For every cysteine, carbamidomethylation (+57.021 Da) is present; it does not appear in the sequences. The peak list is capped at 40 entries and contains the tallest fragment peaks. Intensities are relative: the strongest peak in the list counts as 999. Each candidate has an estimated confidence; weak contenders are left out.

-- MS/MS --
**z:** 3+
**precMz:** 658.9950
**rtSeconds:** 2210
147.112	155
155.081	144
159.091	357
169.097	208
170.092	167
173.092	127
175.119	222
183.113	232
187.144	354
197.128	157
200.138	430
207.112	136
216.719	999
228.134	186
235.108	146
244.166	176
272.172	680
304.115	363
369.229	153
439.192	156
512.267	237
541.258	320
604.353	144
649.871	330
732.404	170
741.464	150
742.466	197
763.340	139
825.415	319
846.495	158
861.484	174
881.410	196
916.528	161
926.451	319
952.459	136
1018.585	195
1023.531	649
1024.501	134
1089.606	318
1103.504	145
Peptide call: PAASVDPWGAPTGAGTHSAPK [good, 85%]; alternatively something else [speculative, 15%]
Mods: none
Molecular formula: C87H131N25O28
Precursor mass error: +1.8 ppm
Bond coverage: 8 of 20
Source protein: Epsin 2 (EPN2, A0A3Q1MSK9)
Protein's organism: Bos taurus
Residues whose order the peaks leave open: P1-A2, A3-D6, P7-G9, G13-A19
Marked peaks: [(147.112, "y(1)"), (159.091, "immonium W"), (169.097, "b(2)"), (244.166, "y(2)"), (512.267, "y(11) 2+"), (541.258, "b(6)"), (825.415, "y(9)"), (881.410, "b(9)"), (926.451, "y(10)"), (952.459, "b(10)"), (1023.531, "y(11)")]

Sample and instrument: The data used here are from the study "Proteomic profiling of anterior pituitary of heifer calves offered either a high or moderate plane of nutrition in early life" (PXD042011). The sample under study is from Bos taurus. Sample details: material: anterior pituitary; time: 21 weeks of age. The proteins were cleaved with trypsin. Fragmentation by HCD; spectra measured on Q Exactive HF.